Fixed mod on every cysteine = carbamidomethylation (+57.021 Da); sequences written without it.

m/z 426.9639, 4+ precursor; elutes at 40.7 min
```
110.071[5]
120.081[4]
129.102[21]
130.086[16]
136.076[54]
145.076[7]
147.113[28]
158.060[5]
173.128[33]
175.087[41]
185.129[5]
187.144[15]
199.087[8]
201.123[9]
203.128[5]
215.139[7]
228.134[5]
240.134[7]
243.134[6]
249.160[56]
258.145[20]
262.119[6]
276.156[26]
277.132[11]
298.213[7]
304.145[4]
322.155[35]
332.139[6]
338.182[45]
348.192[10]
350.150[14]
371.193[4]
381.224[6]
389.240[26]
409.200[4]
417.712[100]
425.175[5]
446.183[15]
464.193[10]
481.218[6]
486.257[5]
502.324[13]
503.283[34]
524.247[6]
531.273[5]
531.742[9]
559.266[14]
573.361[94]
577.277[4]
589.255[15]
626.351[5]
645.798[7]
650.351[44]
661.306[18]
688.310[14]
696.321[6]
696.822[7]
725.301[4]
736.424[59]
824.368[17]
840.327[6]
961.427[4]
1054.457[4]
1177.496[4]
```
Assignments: 136.076: Y immonium, 338.182: y2, 322.155: y5-H2O++, 173.128: a2, 661.306: y5, 824.368: y6, 589.255: y9++, 531.742: y8++, 201.123: b2, 645.798: y10++, 696.822: y11++ iso1, 696.321: y11++, 524.247: y4, 481.218: y7++, 110.071: H immonium, 961.427: y7, 1177.496: y9
Suggested sequence: LSLTLN[+0.9840]THYHADYR
P(correct): 0.99
PTMs: deamidation on N6
Molecular formula: C76H113N21O24
Calculated mass: 1703.8267 Da
Intensity explained: 26%
Bond coverage: 10 of 13
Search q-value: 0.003
Protein match: Transcription regulatory protein SNF2 (SNF2, P22082)
Protein positions: 906-919
Species: Saccharomyces cerevisiae
Residues whose order the peaks leave open: L1-S2, A11-D12, Y13-R14

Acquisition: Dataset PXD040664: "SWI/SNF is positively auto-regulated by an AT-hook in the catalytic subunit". Sample from Saccharomyces cerevisiae. The study examines how the AT-hook in the catalytic subunit Snf2 regulates yeast SWI/SNF chromatin remodeling activity. Here, purified yeast SWI/SNF bound to nucleosomes was chemically crosslinked and analysed by crosslinking mass spectrometry to map contacts of the AT-hook with the SnAC and ATPase domains and with histones. The protein sample was treated with trypsin for digestion. Mass spectrometer LTQ Orbitrap Elite, fragmentation HCD.